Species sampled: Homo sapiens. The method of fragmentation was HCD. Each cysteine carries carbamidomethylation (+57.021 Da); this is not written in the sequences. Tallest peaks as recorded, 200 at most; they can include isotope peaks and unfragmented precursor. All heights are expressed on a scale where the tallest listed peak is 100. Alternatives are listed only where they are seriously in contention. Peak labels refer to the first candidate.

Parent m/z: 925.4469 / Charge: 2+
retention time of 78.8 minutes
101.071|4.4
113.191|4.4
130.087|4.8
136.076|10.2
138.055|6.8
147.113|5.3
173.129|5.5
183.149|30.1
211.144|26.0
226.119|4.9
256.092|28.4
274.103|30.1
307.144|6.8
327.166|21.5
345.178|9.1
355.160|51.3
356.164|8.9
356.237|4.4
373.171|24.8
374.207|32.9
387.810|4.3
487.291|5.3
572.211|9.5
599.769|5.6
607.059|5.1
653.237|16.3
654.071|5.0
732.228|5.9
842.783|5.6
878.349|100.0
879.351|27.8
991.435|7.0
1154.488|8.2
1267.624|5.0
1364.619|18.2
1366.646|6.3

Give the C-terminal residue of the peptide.
Lysine, written K.

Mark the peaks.
147.113 [y1] | 307.144 [y2] | 653.237 [y5] | 878.349 [y7] | 991.435 [y8] | 1154.488 [y9] | 274.103 [b3] | 373.171 [b4] | 130.087 [y1-NH3] | 256.092 [b3-H2O] | 355.160 [b4-H2O] | 345.178 [a4] | 183.149 [internal-IP-CO] | 211.144 [internal-IP] | 226.119 [internal-PQ] | 374.207 [internal-PLY] | 487.291 [internal-IPLY] | 572.211 [internal-PQCGE] | 101.071 [immonium Q] | 136.076 [immonium Y] | 356.164 [b4-H2O iso1] | 879.351 [y7 iso1]

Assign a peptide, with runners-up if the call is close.
1. GDTVIPLYIPQCGECK (confidence 0.99)

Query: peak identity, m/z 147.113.
m/z: 147.113 | Ion: y1 | Description: the last residue (K), charge 1+